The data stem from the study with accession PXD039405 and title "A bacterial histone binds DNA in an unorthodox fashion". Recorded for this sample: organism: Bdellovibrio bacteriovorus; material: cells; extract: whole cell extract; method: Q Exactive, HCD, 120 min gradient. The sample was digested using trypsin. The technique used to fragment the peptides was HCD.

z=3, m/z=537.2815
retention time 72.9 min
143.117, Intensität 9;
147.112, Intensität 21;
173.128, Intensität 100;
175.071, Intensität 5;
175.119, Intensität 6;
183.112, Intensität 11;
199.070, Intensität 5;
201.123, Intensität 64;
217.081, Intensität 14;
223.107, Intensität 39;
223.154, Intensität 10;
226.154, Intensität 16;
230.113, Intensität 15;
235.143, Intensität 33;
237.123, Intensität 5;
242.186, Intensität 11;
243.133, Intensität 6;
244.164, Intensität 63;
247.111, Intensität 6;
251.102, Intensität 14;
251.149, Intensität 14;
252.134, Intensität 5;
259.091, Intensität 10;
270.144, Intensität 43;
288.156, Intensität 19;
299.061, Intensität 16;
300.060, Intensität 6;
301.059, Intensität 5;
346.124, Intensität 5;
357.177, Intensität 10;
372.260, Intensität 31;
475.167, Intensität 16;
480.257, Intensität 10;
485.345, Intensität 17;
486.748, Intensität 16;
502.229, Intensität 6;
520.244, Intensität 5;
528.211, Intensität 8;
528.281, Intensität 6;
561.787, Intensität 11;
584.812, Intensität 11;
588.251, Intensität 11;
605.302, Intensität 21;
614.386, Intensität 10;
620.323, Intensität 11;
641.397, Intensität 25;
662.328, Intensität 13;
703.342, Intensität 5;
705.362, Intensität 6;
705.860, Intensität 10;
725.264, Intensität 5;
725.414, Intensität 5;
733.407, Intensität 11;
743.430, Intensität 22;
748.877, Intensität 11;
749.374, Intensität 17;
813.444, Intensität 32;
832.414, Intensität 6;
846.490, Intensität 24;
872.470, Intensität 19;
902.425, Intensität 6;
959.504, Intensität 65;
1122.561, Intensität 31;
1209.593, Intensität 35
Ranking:
- LSSLSYSEEELKPK [99%]
Calculated mass: 1608.8247 Da | Explained intensity: 70% | Bond coverage: 13 of 13 | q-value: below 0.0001 | Species: Bdellovibrio bacteriovorus
Identified fragments:
143.117, Intensität 9 [?];
147.112, Intensität 21 [y1];
173.128, Intensität 100 [a2];
175.071, Intensität 5 [SS internal];
175.119, Intensität 6 [?];
183.112, Intensität 11 [b2-H2O];
199.070, Intensität 5 [SE-H2O internal];
201.123, Intensität 64 [b2];
217.081, Intensität 14 [SE internal];
223.107, Intensität 39 [SY-CO internal];
223.154, Intensität 10 [?];
226.154, Intensität 16 [y2-H2O];
230.113, Intensität 15 [?];
235.143, Intensität 33 [?];
237.123, Intensität 5 [?];
242.186, Intensität 11 [LK internal];
243.133, Intensität 6 [EL internal];
244.164, Intensität 63 [y2];
247.111, Intensität 6 [?];
251.102, Intensität 14 [SY internal];
251.149, Intensität 14 [?];
252.134, Intensität 5 [?];
259.091, Intensität 10 [EE internal];
270.144, Intensität 43 [b3-H2O];
288.156, Intensität 19 [b3];
299.061, Intensität 16 [?];
300.060, Intensität 6 [?];
301.059, Intensität 5 [?];
346.124, Intensität 5 [SEE internal];
357.177, Intensität 10 [?];
372.260, Intensität 31 [y3];
475.167, Intensität 16 [SEEE internal];
480.257, Intensität 10 [y8++];
485.345, Intensität 17 [y4];
486.748, Intensität 16 [?];
502.229, Intensität 6 [?];
520.244, Intensität 5 [?];
528.211, Intensität 8 [?];
528.281, Intensität 6 [?];
561.787, Intensität 11 [y9++];
584.812, Intensität 11 [?];
588.251, Intensität 11 [?];
605.302, Intensität 21 [y10++];
614.386, Intensität 10 [y5];
620.323, Intensität 11 [?];
641.397, Intensität 25 [?];
662.328, Intensität 13 [?];
703.342, Intensität 5 [?];
705.362, Intensität 6 [y12++];
705.860, Intensität 10 [y12++ 13C];
725.264, Intensität 5 [?];
725.414, Intensität 5 [y6-H2O];
733.407, Intensität 11 [?];
743.430, Intensität 22 [y6];
748.877, Intensität 11 [y13++];
749.374, Intensität 17 [y13++ 13C];
813.444, Intensität 32 [?];
832.414, Intensität 6 [?];
846.490, Intensität 24 [?];
872.470, Intensität 19 [y7];
902.425, Intensität 6 [?];
959.504, Intensität 65 [y8];
1122.561, Intensität 31 [y9];
1209.593, Intensität 35 [y10]